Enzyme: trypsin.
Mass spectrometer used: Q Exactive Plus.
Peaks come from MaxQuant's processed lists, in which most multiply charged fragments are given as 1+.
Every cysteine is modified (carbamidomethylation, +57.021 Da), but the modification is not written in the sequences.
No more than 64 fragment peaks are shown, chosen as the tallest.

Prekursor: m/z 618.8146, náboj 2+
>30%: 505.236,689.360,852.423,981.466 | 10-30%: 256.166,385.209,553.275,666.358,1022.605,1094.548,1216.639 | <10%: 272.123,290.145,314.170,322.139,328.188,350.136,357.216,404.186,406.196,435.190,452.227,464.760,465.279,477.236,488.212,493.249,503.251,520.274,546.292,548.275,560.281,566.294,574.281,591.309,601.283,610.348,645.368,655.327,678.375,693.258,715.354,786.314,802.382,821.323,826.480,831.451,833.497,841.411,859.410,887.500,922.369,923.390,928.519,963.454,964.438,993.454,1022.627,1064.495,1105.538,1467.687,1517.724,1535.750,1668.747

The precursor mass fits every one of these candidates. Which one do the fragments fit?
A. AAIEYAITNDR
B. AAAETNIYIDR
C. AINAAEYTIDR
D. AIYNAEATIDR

A, i.e. AAIEYAITNDR.

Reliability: 99%
Peak assignments:
852.423,y7+
981.466,y8+
689.360,y6+
505.236,y4+
256.166,b3+
385.209,b4+
1094.548,y9+
404.186,y3+
548.275,b5+
477.236,internal AIEY
963.454,y8-H2O+
290.145,y2+
357.216,a4+
406.196,internal IEY
488.212,y4-NH3+
964.438,y8-NH3+
314.170,internal AIE